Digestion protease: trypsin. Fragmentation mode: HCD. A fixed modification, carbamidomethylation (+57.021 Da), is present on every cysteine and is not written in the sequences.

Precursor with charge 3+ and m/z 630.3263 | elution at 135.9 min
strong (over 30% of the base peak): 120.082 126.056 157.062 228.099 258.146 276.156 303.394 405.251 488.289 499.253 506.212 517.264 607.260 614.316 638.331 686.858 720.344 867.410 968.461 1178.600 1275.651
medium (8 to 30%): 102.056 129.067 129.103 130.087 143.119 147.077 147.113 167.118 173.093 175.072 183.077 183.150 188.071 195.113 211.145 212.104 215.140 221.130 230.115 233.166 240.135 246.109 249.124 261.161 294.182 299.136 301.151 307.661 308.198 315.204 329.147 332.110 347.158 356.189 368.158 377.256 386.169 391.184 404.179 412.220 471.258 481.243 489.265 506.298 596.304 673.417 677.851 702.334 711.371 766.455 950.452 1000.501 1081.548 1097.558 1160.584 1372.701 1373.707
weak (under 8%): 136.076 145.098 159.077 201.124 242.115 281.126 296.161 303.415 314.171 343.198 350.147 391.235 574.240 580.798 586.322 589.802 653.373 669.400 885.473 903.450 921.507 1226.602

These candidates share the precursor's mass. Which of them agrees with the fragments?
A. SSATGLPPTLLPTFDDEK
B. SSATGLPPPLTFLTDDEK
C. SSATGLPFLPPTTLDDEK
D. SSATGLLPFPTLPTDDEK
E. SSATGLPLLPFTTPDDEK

Option: B; peptide: SSATGLPPPLTFLTDDEK. Counting the matched b and y ions gives 17 for A, 23 for B, 15 for C, 12 for D and 14 for E.

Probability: 99%
What each peak is: 102.056 (imm. E); 120.082 (imm. F); 129.103 (y1-H2O); 130.087 (y1-NH3); 145.098 (AT-CO internal); 147.077 (a2); 147.113 (y1); 157.062 (b2-H2O); 159.077 (SA internal); 167.118 (PP-CO internal); 173.093 (AT internal); 175.072 (b2); 183.150 (LP-CO internal); 195.113 (PP internal); 211.145 (LP internal); 212.104 (ATG-H2O internal); 215.140 (LT internal); 221.130 (TF-CO internal); 228.099 (b3-H2O); 230.115 (ATG internal); 233.166 (FL-CO internal); 246.109 (b3); 249.124 (TF internal); 258.146 (y2-H2O); 261.161 (FL internal); 276.156 (y2); 308.198 (LPP internal); 329.147 (b4-H2O); 332.110 (TDD internal); 343.198 (ATGL internal); 347.158 (b4); 386.169 (b5-H2O); 391.184 (y3); 404.179 (b5); 405.251 (LPPP internal); 499.253 (b6-H2O); 506.212 (y4); 506.298 (PPPLT internal); 517.264 (b6); 580.798 (y10-H2O^2); 586.322 (a7); 589.802 (y10^2); 596.304 (b7-H2O); 607.260 (y5); 614.316 (b7); 638.331 (y11^2); 653.373 (PPPLTF internal); 669.400 (PPLTFL internal); 677.851 (y12-H2O^2); 686.858 (y12^2); 702.334 (y6-H2O); 711.371 (b8); 720.344 (y6); 867.410 (y7); 921.507 (b10); 950.452 (y8-H2O); 968.461 (y8); 1081.548 (y9); 1160.584 (y10-H2O); 1178.600 (y10); 1275.651 (y11); 1372.701 (y12); 1373.707 (y12 M+1)